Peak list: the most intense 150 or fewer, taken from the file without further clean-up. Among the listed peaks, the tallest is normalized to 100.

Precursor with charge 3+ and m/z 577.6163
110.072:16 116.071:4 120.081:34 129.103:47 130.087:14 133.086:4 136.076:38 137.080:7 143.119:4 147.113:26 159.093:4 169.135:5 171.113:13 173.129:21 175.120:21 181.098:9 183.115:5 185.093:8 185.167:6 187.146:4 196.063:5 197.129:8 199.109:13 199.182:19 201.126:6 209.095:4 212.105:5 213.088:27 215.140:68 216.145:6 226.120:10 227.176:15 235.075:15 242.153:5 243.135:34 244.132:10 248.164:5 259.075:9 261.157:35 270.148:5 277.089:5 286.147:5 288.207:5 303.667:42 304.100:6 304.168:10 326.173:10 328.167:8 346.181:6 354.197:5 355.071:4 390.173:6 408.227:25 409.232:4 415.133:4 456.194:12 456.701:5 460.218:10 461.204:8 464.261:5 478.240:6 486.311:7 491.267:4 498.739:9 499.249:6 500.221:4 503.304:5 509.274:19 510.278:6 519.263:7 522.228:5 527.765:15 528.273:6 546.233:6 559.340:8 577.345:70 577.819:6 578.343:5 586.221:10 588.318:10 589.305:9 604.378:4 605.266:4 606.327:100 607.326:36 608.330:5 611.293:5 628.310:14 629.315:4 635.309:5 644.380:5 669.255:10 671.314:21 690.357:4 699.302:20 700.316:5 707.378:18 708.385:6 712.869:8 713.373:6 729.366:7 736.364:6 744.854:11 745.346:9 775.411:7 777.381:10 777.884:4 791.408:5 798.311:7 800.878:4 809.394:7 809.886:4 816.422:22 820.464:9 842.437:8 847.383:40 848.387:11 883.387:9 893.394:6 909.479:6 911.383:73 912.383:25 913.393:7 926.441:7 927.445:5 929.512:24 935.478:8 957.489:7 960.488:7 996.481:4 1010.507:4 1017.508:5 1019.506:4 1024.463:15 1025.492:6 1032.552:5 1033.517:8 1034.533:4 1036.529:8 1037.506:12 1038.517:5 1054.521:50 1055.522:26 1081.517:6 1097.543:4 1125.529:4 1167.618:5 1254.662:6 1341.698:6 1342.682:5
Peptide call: unidentified
Measured neutral mass: 1729.827 Da

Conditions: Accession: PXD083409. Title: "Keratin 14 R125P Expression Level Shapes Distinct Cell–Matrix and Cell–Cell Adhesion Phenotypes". organism=Homo sapiens. Sample details: material: integrin adhesion complexes from keratinocytes; time: 72 h culture; extract: DTBP-crosslinked integrin adhesion complex isolation, in-gel trypsin digestion. Proteins were digested with trypsin. Mass spectrometer: Q Exactive HF.